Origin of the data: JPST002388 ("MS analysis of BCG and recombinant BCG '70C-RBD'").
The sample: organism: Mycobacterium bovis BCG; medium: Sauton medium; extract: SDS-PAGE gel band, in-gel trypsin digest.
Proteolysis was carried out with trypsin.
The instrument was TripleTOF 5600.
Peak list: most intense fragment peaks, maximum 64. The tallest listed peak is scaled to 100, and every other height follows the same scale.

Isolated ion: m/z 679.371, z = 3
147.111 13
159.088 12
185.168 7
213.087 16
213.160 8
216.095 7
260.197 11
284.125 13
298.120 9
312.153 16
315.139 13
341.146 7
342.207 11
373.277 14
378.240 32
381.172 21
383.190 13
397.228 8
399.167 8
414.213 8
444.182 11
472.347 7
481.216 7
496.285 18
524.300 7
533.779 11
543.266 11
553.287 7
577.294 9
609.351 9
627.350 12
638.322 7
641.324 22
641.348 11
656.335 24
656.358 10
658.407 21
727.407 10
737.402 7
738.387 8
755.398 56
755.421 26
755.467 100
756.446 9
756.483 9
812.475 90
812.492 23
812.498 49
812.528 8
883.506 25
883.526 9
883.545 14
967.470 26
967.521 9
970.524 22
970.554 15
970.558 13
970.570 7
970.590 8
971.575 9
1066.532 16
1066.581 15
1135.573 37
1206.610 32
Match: LVWQEVPDVSAGPGEVLIK (99%)
Molecular formula: C94H150N22O28
Monoisotopic mass: 2035.0990 Da
Bonds covered: 14 of 18
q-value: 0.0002
Order taken from the database: L1-V2, W3-Q4, P7-D8, G14-E15
Ions assigned:
ion	m/z
y7	755.467
b6	755.398
b10-H2O	1135.573
y7²⁺	378.240
b11-H2O	1206.610
b8	967.470
y15²⁺	755.421
b5	656.335
y8	812.492
y6	658.407
internal PD	213.087
internal VPD	312.153
b9	1066.581
y3	373.277
internal PGE	284.125
y1	147.111
internal PGEV	383.190
y10	970.558
internal WQE	444.182
y13²⁺	641.348
y2	260.197
internal EVL	342.207
a6	727.407
y7+i	756.483
y9	883.526
y10+i	971.575
b6-NH3	738.387
b2	213.160
internal VWQ	414.213
a2	185.168
b6-H2O	737.402
internal SAG	216.095
internal GPGE	341.146
b5-H2O	638.322
y4	472.347